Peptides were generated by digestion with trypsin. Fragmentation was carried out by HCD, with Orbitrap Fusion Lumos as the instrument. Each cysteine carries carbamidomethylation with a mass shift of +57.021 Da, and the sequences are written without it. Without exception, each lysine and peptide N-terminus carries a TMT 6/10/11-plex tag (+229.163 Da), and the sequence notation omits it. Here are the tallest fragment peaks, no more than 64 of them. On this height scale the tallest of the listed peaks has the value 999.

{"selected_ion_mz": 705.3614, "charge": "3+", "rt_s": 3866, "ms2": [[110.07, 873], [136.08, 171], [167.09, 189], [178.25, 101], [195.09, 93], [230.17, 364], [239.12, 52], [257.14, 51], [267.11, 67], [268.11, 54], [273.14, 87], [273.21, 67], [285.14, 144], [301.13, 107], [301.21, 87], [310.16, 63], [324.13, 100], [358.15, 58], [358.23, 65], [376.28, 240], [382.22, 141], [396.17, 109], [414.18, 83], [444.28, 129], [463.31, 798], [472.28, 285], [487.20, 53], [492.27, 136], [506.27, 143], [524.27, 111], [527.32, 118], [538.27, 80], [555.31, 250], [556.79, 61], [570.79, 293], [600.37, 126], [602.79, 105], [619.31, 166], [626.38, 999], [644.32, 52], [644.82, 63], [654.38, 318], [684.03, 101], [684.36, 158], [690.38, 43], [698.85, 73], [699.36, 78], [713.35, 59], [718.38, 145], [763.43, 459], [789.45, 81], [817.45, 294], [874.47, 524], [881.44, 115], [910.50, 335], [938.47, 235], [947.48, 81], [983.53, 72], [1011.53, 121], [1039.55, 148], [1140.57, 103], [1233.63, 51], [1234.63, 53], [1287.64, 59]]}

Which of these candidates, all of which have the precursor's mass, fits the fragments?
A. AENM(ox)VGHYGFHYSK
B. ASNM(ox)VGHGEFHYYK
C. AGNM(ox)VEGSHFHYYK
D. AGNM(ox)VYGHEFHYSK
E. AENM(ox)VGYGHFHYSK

D = AGNM(ox)VYGHEFHYSK. b and y ion matches: 8 for A, 2 for B, 7 for C, 18 for D and 8 for E.

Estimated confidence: almost certain, 99%
Explained peaks: 110.07 is H immonium | 136.08 is Y immonium | 167.09 is internal GH-CO | 195.09 is internal GH | 230.17 is whole tag | 239.12 is internal HE-CO | 257.14 is internal FH-CO | 267.11 is internal HE | 273.14 is internal HY-CO | 273.21 is a1 | 285.14 is internal FH | 301.13 is internal HY | 301.21 is b1 | 324.13 is internal GHE | 358.15 is internal YGH | 358.23 is b2 | 376.28 is y1 | 382.22 is y4++ | 396.17 is internal HEF-H2O | 414.18 is internal HEF | 444.28 is a3 | 463.31 is y2 | 472.28 is b3 | 487.20 is internal YGHE | 538.27 is b8++ | 555.31 is b4-CH4SO | 602.79 is b9++ | 619.31 is b4 | 626.38 is y3 | 654.38 is b5-CH4SO | 684.03 is prec-CH4SO+++ | 684.36 is prec-CH4SO+++ iso1 | 690.38 is a5 | 698.85 is y9++ | 699.36 is prec-H2O+++ | 718.38 is b5 | 763.43 is y4 | 817.45 is b6-CH4SO | 874.47 is b7-CH4SO | 881.44 is b6 | 910.50 is y5 | 938.47 is b7 | 1011.53 is b8-CH4SO | 1039.55 is y6 | 1140.57 is b9-CH4SO | 1233.63 is y8 | 1234.63 is y8 iso1 | 1287.64 is b10-CH4SO